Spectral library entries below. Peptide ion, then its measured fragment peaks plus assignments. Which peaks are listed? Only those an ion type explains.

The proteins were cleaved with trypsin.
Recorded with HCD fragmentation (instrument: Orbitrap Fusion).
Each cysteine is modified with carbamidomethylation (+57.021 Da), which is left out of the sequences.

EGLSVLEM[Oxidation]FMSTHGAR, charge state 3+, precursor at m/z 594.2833
169.060,45 [b2-H2O] / 175.118,38 [y1] / 187.071,48 [b2] / 303.177,49 [y3] / 369.176,72 [b4-H2O] / 440.236,30 [y4] /
527.233,41 [y9^2] / 591.755,34 [y10^2] / 616.298,33 [y11-CH4SO^2] / 628.315,100 [y6] / 648.296,84 [y11^2] / 759.355,53 [y7] /
906.423,61 [y8] / 989.460,27 [y9-CH4SO]
ID confidence: firm

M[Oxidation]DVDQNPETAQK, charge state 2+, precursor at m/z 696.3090
129.102,100 [y1-H2O] / 130.086,19 [y1-NH3] / 147.112,38 [y1] / 199.071,17 [b2-CH4SO] / 263.069,42 [b2] / 346.207,13 [y3] /
362.138,32 [b3] / 447.256,20 [y4] / 673.351,54 [y6] / 787.393,19 [y7] / 1030.478,29 [y9]
ID confidence: firm

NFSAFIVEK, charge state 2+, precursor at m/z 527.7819
120.081,100 [Imm-F] / 129.102,43 [y1-H2O] / 130.086,13 [y1-NH3] / 147.113,30 [y1] / 234.123,100 [a2] / 262.119,20 [b2] /
276.155,14 [y2] / 306.145,17 [int. FSA] / 375.224,39 [y3] / 419.229,13 [int. SAFI] / 488.307,25 [y4] / 635.375,16 [y5] /
706.412,26 [y6] / 793.444,78 [y7]
ID confidence: firm

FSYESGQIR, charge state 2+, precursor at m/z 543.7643
120.081,100 [Imm-F] / 136.075,91 [Imm-Y] / 175.119,27 [y1] / 207.113,37 [a2] / 235.107,22 [b2] / 473.283,15 [y4] /
560.315,56 [y5] / 689.357,46 [y6] / 852.421,54 [y7] / 939.452,34 [y8]
ID confidence: firm

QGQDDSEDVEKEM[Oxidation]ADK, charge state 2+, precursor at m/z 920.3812
147.113,66 [y1] / 168.076,24 [b2-H2O] / 169.061,26 [b2-NH3] / 186.087,24 [b2] / 262.139,62 [y2] / 297.119,100 [b3-NH3] /
314.145,23 [b3] / 333.176,54 [y3] / 411.161,35 [b4-H2O] / 412.146,18 [b4-NH3] / 416.213,53 [y4-CH4SO] / 480.215,28 [y4] /
526.187,26 [b5-H2O] / 609.255,26 [y5] / 614.202,20 [b6-NH3] / 673.349,26 [y6-CH4SO] / 737.348,42 [y6] / 911.872,34 [prec-NH3^2] /
965.457,28 [y8]
ID confidence: firm